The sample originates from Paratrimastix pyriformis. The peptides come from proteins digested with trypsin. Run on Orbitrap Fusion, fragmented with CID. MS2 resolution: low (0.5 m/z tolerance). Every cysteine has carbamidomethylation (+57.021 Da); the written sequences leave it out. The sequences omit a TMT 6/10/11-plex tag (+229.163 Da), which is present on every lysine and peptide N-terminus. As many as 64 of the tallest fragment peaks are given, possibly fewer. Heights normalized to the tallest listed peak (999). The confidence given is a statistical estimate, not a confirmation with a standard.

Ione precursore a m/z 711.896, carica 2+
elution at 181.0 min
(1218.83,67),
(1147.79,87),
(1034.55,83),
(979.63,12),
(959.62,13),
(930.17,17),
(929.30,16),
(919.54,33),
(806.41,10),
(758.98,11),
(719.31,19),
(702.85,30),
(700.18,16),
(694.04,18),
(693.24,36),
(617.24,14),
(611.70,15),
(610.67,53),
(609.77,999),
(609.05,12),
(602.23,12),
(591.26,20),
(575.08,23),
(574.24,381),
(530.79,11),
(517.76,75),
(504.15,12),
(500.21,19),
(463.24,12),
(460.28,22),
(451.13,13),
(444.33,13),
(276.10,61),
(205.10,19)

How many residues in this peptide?
The peptide has 10 residues.

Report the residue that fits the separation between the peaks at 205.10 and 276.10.
The spacing of 71.00 matches alanine (A), whose residue mass is 71.04.

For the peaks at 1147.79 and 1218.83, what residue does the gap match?
It works out to 71.04, which fits alanine (A) (residue mass 71.04).

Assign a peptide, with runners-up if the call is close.
TIFQSLDLAW
Estimated confidence: very strong

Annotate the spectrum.
205.10 y1; 276.10 y2; 702.85 p-H2O^2+; 919.54 b6; 1034.55 b7; 1147.79 b8; 1218.83 b9

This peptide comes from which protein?
Vacuolar proton pump subunit B (PAPYR_10012, A0ABQ8U8N5), residues 429 to 438.

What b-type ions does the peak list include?
b6, b7, b8 and b9.

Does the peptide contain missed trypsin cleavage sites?
Count: 0.

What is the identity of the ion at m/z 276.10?
m/z: 276.10 | Ion: y2 | Description: the last 2 residues (AW), charge 1+